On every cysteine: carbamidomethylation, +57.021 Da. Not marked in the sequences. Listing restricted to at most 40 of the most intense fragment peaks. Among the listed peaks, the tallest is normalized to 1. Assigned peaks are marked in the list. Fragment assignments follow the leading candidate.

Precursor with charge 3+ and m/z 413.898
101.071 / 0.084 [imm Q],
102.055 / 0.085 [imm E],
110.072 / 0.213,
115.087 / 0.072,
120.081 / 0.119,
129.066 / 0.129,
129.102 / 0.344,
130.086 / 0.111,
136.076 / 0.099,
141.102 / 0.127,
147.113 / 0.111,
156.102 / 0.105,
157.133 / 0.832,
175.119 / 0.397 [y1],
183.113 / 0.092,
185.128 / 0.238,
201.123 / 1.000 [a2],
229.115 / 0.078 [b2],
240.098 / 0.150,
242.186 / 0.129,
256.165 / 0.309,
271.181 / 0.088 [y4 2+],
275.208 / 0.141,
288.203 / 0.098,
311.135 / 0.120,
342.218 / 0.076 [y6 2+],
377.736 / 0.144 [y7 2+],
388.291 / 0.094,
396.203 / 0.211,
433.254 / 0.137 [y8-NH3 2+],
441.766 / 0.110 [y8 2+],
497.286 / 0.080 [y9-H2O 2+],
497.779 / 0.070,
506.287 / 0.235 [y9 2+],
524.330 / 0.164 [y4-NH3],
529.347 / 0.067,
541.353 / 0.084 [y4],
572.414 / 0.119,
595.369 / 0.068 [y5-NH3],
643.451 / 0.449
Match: DIEQAAAPLRR (prob. 0.99)
Chemical formula: C52H90N18O17 | Theoretical neutral mass: 1238.6731 Da | Bond coverage: 6 of 10 | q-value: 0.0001 | Protein's organism: Neurospora crassa

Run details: The sample comes from Neurospora crassa. Conditions of this sample: strain: FGSC 2489; genotype: wild type; medium: Vogel's salts, pre-grown on 2% sucrose; treatment: glucomannodextrins; dose: 2 mM; time: 2 minute. The proteins were cleaved with trypsin. Spectra from Q Exactive.